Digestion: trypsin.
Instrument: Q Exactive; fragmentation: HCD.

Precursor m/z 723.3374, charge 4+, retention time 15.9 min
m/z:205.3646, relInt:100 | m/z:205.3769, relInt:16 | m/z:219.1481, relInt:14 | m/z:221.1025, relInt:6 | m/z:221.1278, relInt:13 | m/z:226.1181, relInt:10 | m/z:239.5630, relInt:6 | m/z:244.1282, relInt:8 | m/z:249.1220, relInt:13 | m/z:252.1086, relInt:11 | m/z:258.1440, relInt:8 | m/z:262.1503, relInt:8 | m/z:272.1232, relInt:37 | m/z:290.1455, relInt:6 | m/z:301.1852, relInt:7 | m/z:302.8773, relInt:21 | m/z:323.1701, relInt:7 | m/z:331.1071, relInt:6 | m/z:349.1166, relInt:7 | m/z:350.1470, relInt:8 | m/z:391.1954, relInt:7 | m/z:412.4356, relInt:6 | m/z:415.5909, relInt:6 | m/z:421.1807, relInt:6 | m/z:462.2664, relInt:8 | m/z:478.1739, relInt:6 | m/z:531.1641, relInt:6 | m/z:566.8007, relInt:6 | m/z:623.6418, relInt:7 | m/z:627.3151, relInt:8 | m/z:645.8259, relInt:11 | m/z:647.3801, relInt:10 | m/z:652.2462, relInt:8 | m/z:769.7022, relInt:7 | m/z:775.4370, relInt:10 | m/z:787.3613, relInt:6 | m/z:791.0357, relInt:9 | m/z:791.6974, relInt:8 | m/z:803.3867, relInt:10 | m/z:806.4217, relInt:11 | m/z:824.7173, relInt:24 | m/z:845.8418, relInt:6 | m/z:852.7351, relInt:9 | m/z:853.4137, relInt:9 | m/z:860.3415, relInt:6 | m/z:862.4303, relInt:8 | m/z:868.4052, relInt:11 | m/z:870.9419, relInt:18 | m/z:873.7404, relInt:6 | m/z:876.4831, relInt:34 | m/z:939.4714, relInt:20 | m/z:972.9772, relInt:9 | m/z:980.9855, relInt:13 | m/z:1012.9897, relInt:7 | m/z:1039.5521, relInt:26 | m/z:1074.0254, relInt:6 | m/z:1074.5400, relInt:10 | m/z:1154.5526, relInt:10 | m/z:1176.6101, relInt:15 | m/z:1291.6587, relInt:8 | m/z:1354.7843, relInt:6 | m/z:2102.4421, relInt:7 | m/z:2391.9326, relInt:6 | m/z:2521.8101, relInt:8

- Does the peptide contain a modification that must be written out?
  Reportable modification: yes; carbamidomethylation on C6, oxidation on M9 and carbamidomethylation on K20.

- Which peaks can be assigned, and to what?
  a3 = 244.1282, y2 = 262.1503, b3 = 272.1232, int TC[+57.0215]S-H2O = 331.1071, int TC[+57.0215]S = 349.1166, y4 = 462.2664, y10++ = 645.8259, y5 = 647.3801, y6 = 775.4370, y19+++ = 791.0357, y13++ = 806.4217, y20+++ = 824.7173, y14-NH3++ = 862.4303, y14++ = 870.9419, y21+++ = 873.7404, y7 = 876.4831, y15++ = 939.4714, y16-CH4SO++ = 980.9855, y16++ = 1012.9897, y8 = 1039.5521, y9 = 1176.6101

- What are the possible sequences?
  GDVFTC[+57.0215]SVM[+15.9949]HEALHNHYTQK[+57.0215]SISR
Confidence: 90%
Other candidates: none

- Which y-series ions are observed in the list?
  y2, y4, y5, y6, y7, y8, y9, y10, y13, y14, y15, y16, y19, y20 and y21.

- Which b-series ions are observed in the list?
  b3.

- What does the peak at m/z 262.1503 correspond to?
  The m/z 262.1503 peak is y2, meaning the last 2 residues (SR), charge 1+.